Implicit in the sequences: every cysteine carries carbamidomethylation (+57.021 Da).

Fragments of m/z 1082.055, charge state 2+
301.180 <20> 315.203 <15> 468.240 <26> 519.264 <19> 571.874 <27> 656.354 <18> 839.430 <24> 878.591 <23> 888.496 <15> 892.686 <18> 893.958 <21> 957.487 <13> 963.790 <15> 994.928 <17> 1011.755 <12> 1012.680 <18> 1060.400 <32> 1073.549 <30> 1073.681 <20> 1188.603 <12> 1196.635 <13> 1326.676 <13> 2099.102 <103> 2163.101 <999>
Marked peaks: 315.203 (y3), 468.240 (b5-H2O), 519.264 (y5), 656.354 (b7), 839.430 (y16^2), 957.487 (b10-H2O), 1073.549 (prec-NH3^2), 1188.603 (y11), 2163.101 (prec)
Sequence: TTPSVVAFTADGERLVGM[Oxidation]PAK (prob. 90%)
PTMs: oxidation on M18
Monoisotopic mass: 2162.1042 Da
Intensity explained: 76%
Bonds covered: 5 of 20
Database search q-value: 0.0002
Residues the ladder does not order: T1-V5, V6-A7, F8-A10, D11-V16, G17-M18, P19-K21

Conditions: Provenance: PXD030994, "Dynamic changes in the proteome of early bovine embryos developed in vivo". Material from Bos taurus was analysed. Digested with trypsin. Instrument of acquisition: timsTOF Pro.